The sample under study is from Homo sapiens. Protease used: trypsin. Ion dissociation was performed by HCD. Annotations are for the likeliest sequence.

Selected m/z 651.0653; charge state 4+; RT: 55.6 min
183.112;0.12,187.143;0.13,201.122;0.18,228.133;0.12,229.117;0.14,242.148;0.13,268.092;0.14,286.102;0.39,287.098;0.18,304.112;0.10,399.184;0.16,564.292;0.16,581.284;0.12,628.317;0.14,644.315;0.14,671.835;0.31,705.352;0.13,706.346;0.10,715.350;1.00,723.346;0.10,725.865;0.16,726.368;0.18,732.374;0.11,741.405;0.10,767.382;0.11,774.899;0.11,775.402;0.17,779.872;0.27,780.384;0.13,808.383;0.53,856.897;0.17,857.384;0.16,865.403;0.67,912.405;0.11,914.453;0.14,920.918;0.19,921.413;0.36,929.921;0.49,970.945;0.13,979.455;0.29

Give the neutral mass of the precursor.
Evaluating 4 × (m/z − 1.00728) gives 2600.232 Da.

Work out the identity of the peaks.
y4 = 581.284, y6 = 767.382, y7 = 914.453, y9^2 = 564.292, y10^2 = 628.317, y11^2 = 671.835, y12^2 = 715.350, y13^2 = 779.872, y14^2 = 808.383, y15^2 = 865.403, y16^2 = 929.921, y17^2 = 979.455, b3 = 304.112, b6 = 644.315, y12-H2O^2 = 706.346, y15-NH3^2 = 856.897, y16-H2O^2 = 920.918, y16-NH3^2 = 921.413, y17-NH3^2 = 970.945, b3-H2O = 286.102, b4-H2O = 399.184, b7-NH3 = 726.368, int VE-CO = 201.122, int QV = 228.133, int VE = 229.117, int IQ = 242.148

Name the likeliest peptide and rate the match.
DSTIQVVENGESSQGRFSVQMFR - 0.99

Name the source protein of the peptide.
Uromodulin (UMOD, P07911), residues 532 to 554.